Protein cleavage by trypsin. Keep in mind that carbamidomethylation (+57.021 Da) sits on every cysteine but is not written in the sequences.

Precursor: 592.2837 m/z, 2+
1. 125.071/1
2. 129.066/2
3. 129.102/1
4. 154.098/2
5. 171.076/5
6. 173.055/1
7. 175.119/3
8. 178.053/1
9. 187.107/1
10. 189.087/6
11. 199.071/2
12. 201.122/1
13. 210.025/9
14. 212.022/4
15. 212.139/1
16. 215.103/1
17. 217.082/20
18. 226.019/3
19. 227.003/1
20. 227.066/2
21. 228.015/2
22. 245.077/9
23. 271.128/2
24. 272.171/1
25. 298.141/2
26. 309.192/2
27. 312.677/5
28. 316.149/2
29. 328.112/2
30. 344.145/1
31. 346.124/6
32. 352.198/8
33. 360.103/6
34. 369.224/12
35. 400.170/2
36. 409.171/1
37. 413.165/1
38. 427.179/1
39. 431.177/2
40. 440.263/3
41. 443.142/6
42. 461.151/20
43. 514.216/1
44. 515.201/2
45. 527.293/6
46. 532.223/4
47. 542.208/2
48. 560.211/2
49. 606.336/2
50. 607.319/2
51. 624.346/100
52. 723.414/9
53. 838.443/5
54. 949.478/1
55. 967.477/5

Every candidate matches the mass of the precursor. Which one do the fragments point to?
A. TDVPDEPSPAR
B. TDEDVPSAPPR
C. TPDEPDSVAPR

The answer is TDEDVPSAPPR, option B. b and y ions matched to peaks: 5 for A, 13 for B and 2 for C.

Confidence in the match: very high
Fragment annotation: 175.119 [y1]; 187.107 [internal-DV-CO]; 189.087 [a2]; 199.071 [b2-H2O]; 215.103 [internal-DV]; 217.082 [b2]; 227.066 [internal-DE-H2O]; 245.077 [internal-DE]; 272.171 [y2]; 312.677 [y6++]; 328.112 [b3-H2O]; 344.145 [internal-EDV]; 346.124 [b3]; 352.198 [y3-NH3]; 360.103 [internal-DED]; 369.224 [y3]; 440.263 [y4]; 443.142 [b4-H2O]; 461.151 [b4]; 527.293 [y5]; 542.208 [b5-H2O]; 606.336 [y6-H2O]; 607.319 [y6-NH3]; 624.346 [y6]; 723.414 [y7]; 838.443 [y8]; 949.478 [y9-H2O]; 967.477 [y9]